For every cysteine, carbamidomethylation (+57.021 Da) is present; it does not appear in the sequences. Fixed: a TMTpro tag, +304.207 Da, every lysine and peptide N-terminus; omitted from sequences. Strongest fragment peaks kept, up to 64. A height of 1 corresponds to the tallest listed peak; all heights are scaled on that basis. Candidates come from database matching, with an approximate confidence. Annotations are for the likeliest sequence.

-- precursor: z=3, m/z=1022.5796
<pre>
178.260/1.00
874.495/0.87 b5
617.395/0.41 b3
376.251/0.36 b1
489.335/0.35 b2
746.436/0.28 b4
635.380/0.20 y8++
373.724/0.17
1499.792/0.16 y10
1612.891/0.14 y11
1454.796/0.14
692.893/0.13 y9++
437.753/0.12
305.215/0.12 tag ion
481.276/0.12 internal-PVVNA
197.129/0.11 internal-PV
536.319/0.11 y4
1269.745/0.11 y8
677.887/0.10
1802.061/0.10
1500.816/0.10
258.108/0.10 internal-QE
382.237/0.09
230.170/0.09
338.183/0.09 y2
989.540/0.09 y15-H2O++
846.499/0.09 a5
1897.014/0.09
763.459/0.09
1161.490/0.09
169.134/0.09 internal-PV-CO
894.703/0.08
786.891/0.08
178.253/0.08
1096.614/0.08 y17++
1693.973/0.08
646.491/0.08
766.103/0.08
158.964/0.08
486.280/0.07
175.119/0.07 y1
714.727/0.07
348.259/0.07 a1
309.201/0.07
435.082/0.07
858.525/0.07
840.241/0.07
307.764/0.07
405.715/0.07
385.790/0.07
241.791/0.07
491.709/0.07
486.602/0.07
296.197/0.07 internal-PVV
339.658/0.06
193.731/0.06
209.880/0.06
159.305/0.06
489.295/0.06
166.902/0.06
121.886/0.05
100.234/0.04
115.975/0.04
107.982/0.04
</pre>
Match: ALQEQPVVNAVIDDATKEVVYR
Conf.: 99%
PTMs: only the fixed ones
Elemental formula: C124[13C]14H227N31[15N]4O42
Theoretical neutral mass: 3064.7054 Da
Mass error: +3.8 ppm
Share of listed intensity explained: 51%
Backbone bonds with an ion: 12 of 21
Source protein: Dihydrolipoyllysine-residue succinyltransferase component of 2-oxoglutarate dehydrogenase complex, mitochondrial (Dlst, Q9D2G2)
Location: 292-313
Protein's organism: Mus musculus
Specificity: one end was not made by the enzyme
Order not fixed by the main ion series: P6-V11, A15-E18

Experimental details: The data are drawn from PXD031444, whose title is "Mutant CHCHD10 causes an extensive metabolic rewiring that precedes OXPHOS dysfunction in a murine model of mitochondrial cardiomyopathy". This sample is of Mus musculus origin. Sample conditions: material: heart. Proteins were cut into peptides with trypsin. Mass spectrometer Orbitrap Fusion Lumos, fragmentation HCD.